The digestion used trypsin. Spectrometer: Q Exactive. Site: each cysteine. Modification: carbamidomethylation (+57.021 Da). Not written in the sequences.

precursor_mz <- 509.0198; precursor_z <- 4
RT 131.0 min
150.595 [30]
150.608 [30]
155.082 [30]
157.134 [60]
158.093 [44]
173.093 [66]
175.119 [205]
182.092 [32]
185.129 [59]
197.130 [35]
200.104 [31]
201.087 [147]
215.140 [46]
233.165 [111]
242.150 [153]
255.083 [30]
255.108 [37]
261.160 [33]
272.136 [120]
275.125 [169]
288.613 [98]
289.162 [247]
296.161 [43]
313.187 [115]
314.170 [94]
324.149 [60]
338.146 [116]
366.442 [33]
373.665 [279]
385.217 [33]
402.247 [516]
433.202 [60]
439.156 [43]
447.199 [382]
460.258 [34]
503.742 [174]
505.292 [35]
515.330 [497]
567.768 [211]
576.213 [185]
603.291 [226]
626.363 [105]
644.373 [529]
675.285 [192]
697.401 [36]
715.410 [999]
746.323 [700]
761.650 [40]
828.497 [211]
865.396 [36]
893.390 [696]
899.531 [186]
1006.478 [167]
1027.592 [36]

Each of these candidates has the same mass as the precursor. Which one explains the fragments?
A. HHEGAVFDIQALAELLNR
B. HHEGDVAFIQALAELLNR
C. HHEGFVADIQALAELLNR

B

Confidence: confident
Fragment ions: y6 715.410, b7 746.323, b8 893.390, y5 644.373, y3 402.247, y4 515.330, b8^2 447.199, b7^2 373.665, y2 289.162, b11^2 603.291, b10^2 567.768, y7 828.497, y1 175.119, b6 675.285, y8 899.531, b5 576.213, b9^2 503.742, b2 275.125, b9 1006.478, internal IQ 242.150, internal AE 201.087, y2-17 272.136, b6^2 338.146, internal IQA 313.187, internal FI-28 233.165, y5-18 626.363, b5^2 288.613, internal LAE 314.170, internal AE-28 173.093, internal AL-28 157.134, internal AL 185.129, y1-17 158.093, internal LAE-18 296.161, internal HEGD 439.156, a8 865.396, y9 1027.592, y6-18 697.401, y9-18^2 505.292, internal AFIQ 460.258, internal FI 261.160, y3-17 385.217, internal QA 200.104